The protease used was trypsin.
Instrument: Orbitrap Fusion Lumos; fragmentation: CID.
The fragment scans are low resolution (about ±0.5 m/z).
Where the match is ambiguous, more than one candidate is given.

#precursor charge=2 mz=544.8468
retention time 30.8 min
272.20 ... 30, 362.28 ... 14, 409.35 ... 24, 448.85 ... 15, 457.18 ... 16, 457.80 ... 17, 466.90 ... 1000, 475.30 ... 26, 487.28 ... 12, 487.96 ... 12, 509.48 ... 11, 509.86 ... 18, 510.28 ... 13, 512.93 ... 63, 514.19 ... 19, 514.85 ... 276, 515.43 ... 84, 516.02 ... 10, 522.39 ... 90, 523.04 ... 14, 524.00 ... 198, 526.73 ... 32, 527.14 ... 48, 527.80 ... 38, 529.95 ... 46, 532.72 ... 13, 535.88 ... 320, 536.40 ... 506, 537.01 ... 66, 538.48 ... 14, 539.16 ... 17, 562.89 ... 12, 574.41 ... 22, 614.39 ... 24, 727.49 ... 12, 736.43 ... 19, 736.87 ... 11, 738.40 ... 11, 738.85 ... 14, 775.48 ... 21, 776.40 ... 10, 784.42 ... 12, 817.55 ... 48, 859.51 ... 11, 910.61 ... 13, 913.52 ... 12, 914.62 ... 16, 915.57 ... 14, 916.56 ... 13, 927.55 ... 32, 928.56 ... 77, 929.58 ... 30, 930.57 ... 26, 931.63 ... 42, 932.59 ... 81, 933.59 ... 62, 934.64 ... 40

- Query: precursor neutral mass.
  1087.679 Da, the result of (m/z minus 1.00728) times 2.

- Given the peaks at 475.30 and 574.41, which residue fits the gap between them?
  The residue mass of valine (V) is 99.07, which matches the gap of 99.11.

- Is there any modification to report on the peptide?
  Yes. Reportable: a TMTpro tag on the N-terminus.

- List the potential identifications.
  1) [TMTpro]-GIVSRPR	95%

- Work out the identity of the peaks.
  - 535.88: parent-H2O^2+
- 515.43: y4
- 817.55: b5
- 272.20: y2
- 475.30: b2
- 614.39: y5
- 574.41: b3

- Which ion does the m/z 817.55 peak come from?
  m/z: 817.55 | Ion: b5 | Description: the first 5 residues (GIVSR), charge 1+